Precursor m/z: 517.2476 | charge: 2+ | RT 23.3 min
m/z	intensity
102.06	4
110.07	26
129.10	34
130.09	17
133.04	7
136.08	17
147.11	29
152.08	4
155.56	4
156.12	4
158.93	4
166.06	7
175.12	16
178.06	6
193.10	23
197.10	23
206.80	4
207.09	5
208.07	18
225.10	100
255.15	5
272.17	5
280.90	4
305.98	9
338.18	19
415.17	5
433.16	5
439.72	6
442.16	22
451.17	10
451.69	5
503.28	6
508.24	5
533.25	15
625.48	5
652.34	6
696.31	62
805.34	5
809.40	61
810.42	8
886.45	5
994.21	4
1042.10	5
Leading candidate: SHIYTC(cam)PR 99%
Modifications: carbamidomethylation on C6; Formula: C44H68N14O13S; Matched intensity: 58%; Cleavages seen: 4 of 7; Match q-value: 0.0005; Precursor neutral mass: 1032.481 Da; Residues the ladder does not order: S1-H2, T5-P7
Explained peaks: 110.07 H immonium, 133.04 C(cam) immonium, 136.08 Y immonium, 175.12 y1, 197.10 a2, 207.09 b2-H2O, 225.10 b2, 255.15 y2-NH3, 338.18 b3, 415.17 y3-NH3, 508.24 prec-H2O²⁺, 533.25 y4, 696.31 y5, 809.40 y6

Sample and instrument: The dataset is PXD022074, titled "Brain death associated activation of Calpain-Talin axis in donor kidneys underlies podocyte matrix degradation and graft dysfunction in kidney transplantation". Source organism: Homo sapiens. Sample details: run type: fraction series; material: kidney cortex biopsy, pooled; fraction: gel slice 11. Proteolysis was carried out with trypsin. Mass spectrometer: Q Exactive HF.